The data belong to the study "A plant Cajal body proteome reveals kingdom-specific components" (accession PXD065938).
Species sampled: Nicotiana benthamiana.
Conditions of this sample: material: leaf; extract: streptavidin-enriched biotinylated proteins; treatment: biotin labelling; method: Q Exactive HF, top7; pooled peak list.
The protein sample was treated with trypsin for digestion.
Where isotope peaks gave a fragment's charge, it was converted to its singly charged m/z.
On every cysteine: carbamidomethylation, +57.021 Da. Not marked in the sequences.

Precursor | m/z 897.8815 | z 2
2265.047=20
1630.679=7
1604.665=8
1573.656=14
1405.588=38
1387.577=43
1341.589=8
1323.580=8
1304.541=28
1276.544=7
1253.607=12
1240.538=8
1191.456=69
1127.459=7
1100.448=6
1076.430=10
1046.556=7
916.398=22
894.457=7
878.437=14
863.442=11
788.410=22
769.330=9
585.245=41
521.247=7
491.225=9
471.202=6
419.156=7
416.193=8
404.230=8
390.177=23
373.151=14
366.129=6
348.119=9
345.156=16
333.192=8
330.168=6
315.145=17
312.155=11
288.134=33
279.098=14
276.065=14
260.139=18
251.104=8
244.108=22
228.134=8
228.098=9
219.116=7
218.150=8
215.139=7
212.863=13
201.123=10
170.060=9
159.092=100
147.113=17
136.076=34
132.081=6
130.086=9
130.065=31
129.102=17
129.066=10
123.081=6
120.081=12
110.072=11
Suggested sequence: M[Oxidation]VSHNPSFCDITWGAG
Estimated confidence: leaning
Alternatives: MVSH[Oxidation]NPSFCDITWGAG (doubtful)
These differ only in where the modification sits.
Precursor neutral mass: 1793.748 Da
Fragment annotation (first sequence): Imm-H at 110.072; Imm-F at 120.081; y2-H2O at 129.066; Imm-W at 159.092; internal IT at 215.139; a2 at 219.116; internal WG at 244.108; internal TW-CO at 260.139; internal CD at 276.065; internal TW at 288.134; internal DIT-H2O at 312.155; internal WGA at 315.145; internal DIT at 330.168; internal TWG at 345.156; y4 at 390.177; internal TWGA at 416.193; b4 at 471.202; y5 at 491.225; b5-CH4SO at 521.247; b5 at 585.245; b7 at 769.330; b8 at 916.398; b9 at 1076.430; b10-CH4SO at 1127.459; b10 at 1191.456; b11-CH4SO at 1240.538; a11 at 1276.544; b11 at 1304.541; b12-CH4SO at 1341.589; b12-H2O at 1387.577; b12 at 1405.588; b13-H2O at 1573.656; b14-H2O at 1630.679